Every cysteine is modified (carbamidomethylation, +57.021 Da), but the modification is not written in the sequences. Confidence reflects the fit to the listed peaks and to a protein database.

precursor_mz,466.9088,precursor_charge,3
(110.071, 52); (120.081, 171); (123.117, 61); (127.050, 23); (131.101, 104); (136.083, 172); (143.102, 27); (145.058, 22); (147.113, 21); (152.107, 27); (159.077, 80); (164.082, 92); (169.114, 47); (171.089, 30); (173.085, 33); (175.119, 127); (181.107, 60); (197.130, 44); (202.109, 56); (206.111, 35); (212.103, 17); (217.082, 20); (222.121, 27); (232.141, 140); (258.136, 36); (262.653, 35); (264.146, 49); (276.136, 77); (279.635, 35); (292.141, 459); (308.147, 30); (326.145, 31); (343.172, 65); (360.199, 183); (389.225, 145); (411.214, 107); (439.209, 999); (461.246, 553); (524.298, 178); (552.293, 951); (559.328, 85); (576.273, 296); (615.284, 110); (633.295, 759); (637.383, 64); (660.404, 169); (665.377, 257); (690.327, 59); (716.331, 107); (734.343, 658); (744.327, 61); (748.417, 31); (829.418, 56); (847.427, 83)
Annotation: 175.12 -> y1, 232.14 -> y2, 360.20 -> y3, 461.25 -> y4, 576.27 -> y5, 633.30 -> y6, 734.34 -> y7, 847.43 -> y8, 164.08 -> b1, 292.14 -> b2, 439.21 -> b3, 552.29 -> b4, 665.38 -> b5, 343.17 -> y3-NH3, 222.12 -> y4-H2O²⁺, 279.64 -> y5-H2O²⁺, 615.28 -> y6-H2O, 308.15 -> y6-H2O²⁺, 716.33 -> y7-H2O, 829.42 -> y8-H2O, 748.42 -> b6-H2O, 264.15 -> a2, 411.21 -> a3, 524.30 -> a4, 637.38 -> a5, 159.08 -> int. TG, 217.08 -> int. DT, 276.14 -> int. QF, 110.07 -> Imm-H, 120.08 -> Imm-F
Best candidate: (+26)-HQFLLTGDTQGR 90%
Modified residues: an acetaldehyde adduct on the N-terminus; Calculated monoisotopic mass: 1397.7052 Da; Mass error: -0.4 ppm; Explained intensity: 83%; Bonds covered: 11 of 11; From protein: Alpha-1B-glycoprotein (A1BG, P04217); Residues: 79-90; Neutral mass: 1397.705 Da

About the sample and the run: Sample species: Homo sapiens. Conditions of this sample: material: amniotic fluid. Digestion of the proteins employed trypsin. Instrument | Orbitrap Exploris 480.